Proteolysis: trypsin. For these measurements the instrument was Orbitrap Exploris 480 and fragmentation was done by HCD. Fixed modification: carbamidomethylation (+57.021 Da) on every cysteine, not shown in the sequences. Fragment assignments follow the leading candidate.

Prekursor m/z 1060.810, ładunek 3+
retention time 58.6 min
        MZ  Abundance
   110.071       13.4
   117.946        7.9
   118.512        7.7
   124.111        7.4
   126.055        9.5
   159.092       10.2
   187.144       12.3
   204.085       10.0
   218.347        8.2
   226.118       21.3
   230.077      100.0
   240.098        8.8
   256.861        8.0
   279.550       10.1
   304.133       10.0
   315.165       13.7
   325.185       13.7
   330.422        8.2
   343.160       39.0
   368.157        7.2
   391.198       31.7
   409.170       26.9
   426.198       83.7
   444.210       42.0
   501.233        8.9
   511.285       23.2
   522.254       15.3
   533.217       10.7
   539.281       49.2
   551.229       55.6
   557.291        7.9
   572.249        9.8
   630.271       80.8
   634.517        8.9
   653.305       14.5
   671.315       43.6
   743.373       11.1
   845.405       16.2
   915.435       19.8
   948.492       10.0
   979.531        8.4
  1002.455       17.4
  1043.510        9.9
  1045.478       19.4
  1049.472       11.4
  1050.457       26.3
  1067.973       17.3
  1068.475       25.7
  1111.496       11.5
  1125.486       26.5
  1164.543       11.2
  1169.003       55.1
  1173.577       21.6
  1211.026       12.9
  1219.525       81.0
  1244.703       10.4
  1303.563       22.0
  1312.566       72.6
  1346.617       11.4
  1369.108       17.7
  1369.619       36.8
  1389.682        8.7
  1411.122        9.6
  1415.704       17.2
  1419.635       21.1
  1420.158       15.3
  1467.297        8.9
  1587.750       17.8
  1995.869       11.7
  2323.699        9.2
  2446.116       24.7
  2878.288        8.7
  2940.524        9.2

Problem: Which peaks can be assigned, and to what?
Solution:
533.22 → y6+
630.27 → y7+ +P
845.41 → y9+ +SK
1045.48 → y11+ +EA
1173.58 → y12+ +K
1415.70 → y14+ +EI
1587.75 → y16+ +GD
1002.46 → y20++
1067.97 → y21++ +M
1125.49 → y22++ +D
1169.00 → y23++ +S
1219.53 → y24++ +T
1312.57 → y25++ +W
1369.11 → y26++ +L
1419.64 → y27++ +T
230.08 → b2+ +DN
343.16 → b3+ +L
444.21 → b4+ +T
557.29 → b5+ +L
743.37 → b6+ +W
1068.48 → b19++
1211.03 → y24-NH3++
1303.56 → y25-H2O++
1411.12 → y27-NH3++
426.20 → b4-H2O+
539.28 → b5-H2O+
315.17 → a3+
159.09 → imm(W)
1369.62 → y26++ iso1

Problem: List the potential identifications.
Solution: {"DNLTLWTSDMTDEAGDEIKEASKPEGGAAE": 0.99}